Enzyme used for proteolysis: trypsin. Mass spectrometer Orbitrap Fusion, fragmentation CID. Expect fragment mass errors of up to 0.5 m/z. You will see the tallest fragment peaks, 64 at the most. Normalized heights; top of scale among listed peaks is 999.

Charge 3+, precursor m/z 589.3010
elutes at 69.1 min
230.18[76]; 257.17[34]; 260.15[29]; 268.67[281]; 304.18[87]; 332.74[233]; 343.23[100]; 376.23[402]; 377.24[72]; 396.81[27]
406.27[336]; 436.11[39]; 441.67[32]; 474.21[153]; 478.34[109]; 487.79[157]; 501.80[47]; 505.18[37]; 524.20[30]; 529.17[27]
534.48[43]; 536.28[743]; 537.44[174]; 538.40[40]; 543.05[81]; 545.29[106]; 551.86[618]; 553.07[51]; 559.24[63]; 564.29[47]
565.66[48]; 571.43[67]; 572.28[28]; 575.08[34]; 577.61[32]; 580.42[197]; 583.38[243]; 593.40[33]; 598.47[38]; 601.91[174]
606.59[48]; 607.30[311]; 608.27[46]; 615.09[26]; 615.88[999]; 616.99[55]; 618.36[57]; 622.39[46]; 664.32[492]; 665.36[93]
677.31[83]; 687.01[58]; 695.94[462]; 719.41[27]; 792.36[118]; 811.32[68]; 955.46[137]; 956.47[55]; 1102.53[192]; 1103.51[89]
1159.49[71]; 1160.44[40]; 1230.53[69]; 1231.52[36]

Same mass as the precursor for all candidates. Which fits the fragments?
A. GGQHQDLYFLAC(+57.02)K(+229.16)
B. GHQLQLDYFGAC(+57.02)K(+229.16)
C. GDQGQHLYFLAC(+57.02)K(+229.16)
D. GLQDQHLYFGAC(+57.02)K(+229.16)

B = GHQLQLDYFGAC(+57.02)K(+229.16). The matched b and y ions number 12 for A, 26 for B, 12 for C and 22 for D.

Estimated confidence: secure, 99%
Assignments: 268.67 y2^2; 304.18 y3^2; 332.74 y4^2; 376.23 y1; 377.24 y1 isotope; 396.81 b7^2; 406.27 y5^2; 436.11 b4; 478.34 b8^2; 487.79 y6^2; 536.28 y2; 537.44 y2 isotope; 543.05 b9-H2O^2 or b9-NH3^2; 545.29 y7^2; 551.86 b9^2; 564.29 b5; 580.42 b10^2; 583.38 precursor-H2O^3; 601.91 y8^2; 607.30 y3; 608.27 y3 isotope; 615.88 b11^2; 664.32 y4; 665.36 y4 isotope; 677.31 b6; 695.94 b12^2; 792.36 b7; 811.32 y5; 955.46 b8; 956.47 b8 isotope; 1102.53 b9; 1103.51 b9 isotope; 1159.49 b10; 1160.44 b10 isotope; 1230.53 b11; 1231.52 b11 isotope